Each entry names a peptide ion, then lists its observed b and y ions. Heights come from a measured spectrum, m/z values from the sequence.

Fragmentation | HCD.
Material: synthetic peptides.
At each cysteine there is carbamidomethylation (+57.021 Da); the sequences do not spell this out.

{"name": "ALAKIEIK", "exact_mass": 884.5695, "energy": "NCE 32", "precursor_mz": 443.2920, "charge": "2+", "peak_mz": [814.540,739.471,701.456,630.419,626.387,502.324,497.345,407.773,389.239,384.261,351.231,315.713,260.197,256.166,185.128,147.113], "i": [7,5,100,32,30,33,10,22,16,4,21,6,42,4,41,36], "label": ["y7","b7","y6","y5","b6","y4","b5","y7²⁺","y3","b4","y6²⁺","y5²⁺","y2","b3","b2","y1"]}

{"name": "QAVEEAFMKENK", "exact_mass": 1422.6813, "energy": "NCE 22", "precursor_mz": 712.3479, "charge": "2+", "peak_mz": [1224.593,1163.540,1125.525,996.482,867.439,796.402,649.334,648.319,639.295,628.294,612.800,557.257,518.293,428.214,390.198,299.171,261.156,200.103,147.113], "i": [71,29,100,71,57,57,29,43,29,14,86,29,29,29,29,86,86,86,14], "label": ["y10","b10","y9","y8","y7","y6","y5","y11²⁺","b11²⁺","b6","y10²⁺","b5","y4","b4","y3","b3","y2","b2","y1"]}

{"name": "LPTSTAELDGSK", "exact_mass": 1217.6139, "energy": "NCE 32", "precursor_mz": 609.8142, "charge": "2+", "peak_mz": [1105.537,1008.484,928.462,907.437,820.405,719.357,700.351,648.320,553.272,519.277,410.706,406.193,399.224,312.192,291.166,234.145,211.144,147.113], "i": [22,100,2,91,33,34,5,21,99,24,1,19,2,7,36,6,22,8], "label": ["y11","y10","b9","y9","y8","y7","b7","y6","y11²⁺","y5","y8²⁺","y4","b4","b3","y3","y2","b2","y1"]}

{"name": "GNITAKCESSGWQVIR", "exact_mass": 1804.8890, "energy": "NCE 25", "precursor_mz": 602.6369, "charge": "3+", "peak_mz": [1221.568,1105.494,1061.537,1048.473,961.441,932.495,874.409,845.463,817.920,761.378,759.854,758.431,710.854,710.320,701.409,675.335,646.290,611.288,553.251,515.330,481.224,466.751,457.241,437.708,423.235,387.271,386.203,379.719,351.208,288.203,285.156,258.169,175.119,172.072], "i": [4,7,2,4,4,11,5,18,28,100,4,30,28,4,17,12,4,1,1,35,4,1,1,3,7,16,7,5,8,10,10,3,10,30], "label": ["y10","b11","y9","b10","b9","y8","b8","y7","y14²⁺","y13²⁺","b14²⁺","y6","y12²⁺","b13²⁺","y5","y11²⁺","b12²⁺","y10²⁺","b11²⁺","y4","b9²⁺","y8²⁺","b5","b8²⁺","y7²⁺","y3","b4","y6²⁺","y5²⁺","y2","b3","y4²⁺","y1","b2"]}

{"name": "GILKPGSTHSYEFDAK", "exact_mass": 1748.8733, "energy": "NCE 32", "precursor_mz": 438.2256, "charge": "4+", "peak_mz": [1241.543,1184.522,1097.490,996.442,859.383,772.351,733.849,669.802,635.825,621.275,609.288,592.765,549.249,498.725,489.772,489.569,473.242,446.870,446.256,333.177,284.197,218.150,171.113,147.113], "i": [4,2,3,10,28,10,2,100,2,18,8,6,9,5,1,2,3,6,2,11,1,70,15,42], "label": ["y11","y10","y9","y8","y7","y6","y13²⁺","y12²⁺","b12²⁺","y11²⁺","y5","y10²⁺","y9²⁺","y8²⁺","b10²⁺","y13³⁺","b13³⁺","y12³⁺","b9²⁺","y3","b3","y2","b2","y1"]}

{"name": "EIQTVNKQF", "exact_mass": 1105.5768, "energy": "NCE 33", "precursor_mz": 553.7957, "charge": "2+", "peak_mz": [941.505,864.457,813.446,736.399,635.351,571.309,536.283,472.240,432.732,422.240,294.145,268.645,166.086], "i": [15,28,6,60,32,69,90,13,5,48,47,4,100], "label": ["b8","y7","b7","y6","y5","b5","y4","b4","y7²⁺","y3","y2","y4²⁺","y1"]}

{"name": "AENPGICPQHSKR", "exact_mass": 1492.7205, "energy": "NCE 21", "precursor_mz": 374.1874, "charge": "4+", "peak_mz": [752.416,655.363,590.306,582.288,541.780,527.305,513.269,469.204,456.727,431.888,412.183,393.873,390.246,376.712,342.515,328.185,315.130,304.820,303.214,264.156,251.477,201.087,175.119], "i": [9,3,4,12,6,18,19,35,94,2,4,22,5,100,2,5,21,12,2,2,2,9,5], "label": ["y6","y5","y10²⁺","b6","y9²⁺","y4","y8²⁺","b5","y7²⁺","y11³⁺","b4","y10³⁺","y3","y6²⁺","y8³⁺","y5²⁺","b3","y7³⁺","y2","y4²⁺","y6³⁺","b2","y1"]}